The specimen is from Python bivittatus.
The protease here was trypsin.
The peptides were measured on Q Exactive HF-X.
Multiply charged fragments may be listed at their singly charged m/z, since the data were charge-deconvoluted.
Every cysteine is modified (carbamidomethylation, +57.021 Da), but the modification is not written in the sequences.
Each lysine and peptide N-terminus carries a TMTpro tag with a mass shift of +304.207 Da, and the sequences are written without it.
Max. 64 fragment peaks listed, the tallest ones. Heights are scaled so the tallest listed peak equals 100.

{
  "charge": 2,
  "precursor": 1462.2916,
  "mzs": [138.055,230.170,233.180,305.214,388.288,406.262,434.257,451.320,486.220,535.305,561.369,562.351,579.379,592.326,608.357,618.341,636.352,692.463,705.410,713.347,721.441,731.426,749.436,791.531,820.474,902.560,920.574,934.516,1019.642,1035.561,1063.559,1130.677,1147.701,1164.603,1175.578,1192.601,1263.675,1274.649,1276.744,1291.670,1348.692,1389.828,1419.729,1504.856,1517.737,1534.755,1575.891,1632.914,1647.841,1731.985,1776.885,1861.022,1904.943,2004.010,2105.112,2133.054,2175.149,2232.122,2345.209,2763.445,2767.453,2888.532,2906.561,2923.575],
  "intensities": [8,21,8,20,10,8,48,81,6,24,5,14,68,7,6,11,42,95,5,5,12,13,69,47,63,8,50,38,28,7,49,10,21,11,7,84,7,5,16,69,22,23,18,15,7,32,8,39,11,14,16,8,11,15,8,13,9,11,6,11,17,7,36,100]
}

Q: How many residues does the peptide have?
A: The peptide has 21 residues.

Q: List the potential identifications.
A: ETTLANEEVGADLEQVEVLQK - secure

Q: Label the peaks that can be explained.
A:
451.320: y1 +K
579.379: y2 +Q
692.463: y3 +L
791.531: y4 +V
920.574: y5 +E
1019.642: y6 +V
1147.701: y7 +Q
1276.744: y8 +E
1389.828: y9 +L
1504.856: y10 +D
1575.891: y11 +A
1632.914: y12 +G
1731.985: y13 +V
1861.022: y14 +E
2175.149: y17 +ANE
434.257: b1 +E
535.305: b2 +T
636.352: b3 +T
749.436: b4 +L
820.474: b5 +A
934.516: b6 +N
1063.559: b7 +E
1192.601: b8 +E
1291.670: b9 +V
1348.692: b10 +G
1419.729: b11 +A
1534.755: b12 +D
1647.841: b13 +L
1776.885: b14 +E
1904.943: b15 +Q
2004.010: b16 +V
2133.054: b17 +E
2232.122: b18 +V
2345.209: b19 +L
561.369: y2-H2O
562.351: y2-NH3
902.560: y5-H2O
1130.677: y7-NH3
618.341: b3-H2O
731.426: b4-H2O
1175.578: b8-NH3
1274.649: b9-NH3
1517.737: b12-NH3
406.262: a1
608.357: a3
721.441: a4
1035.561: a7
1164.603: a8
1263.675: a9
2923.575: parent
486.220: int DLEQ
305.214: cleaved tag

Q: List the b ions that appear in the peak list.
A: b1, b2, b3, b4, b5, b6, b7, b8, b9, b10, b11, b12, b13, b14, b15, b16, b17, b18 and b19.

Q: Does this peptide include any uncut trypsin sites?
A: No missed cleavages.

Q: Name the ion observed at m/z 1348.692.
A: Identity of m/z 1348.692: b10 - the first 10 residues (ETTLANEEVG), charge 1+.

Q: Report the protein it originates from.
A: Spectrin alpha chain, non-erythrocytic 1 (SPTAN1, A0A9F2WB58), residues 1123 to 1143.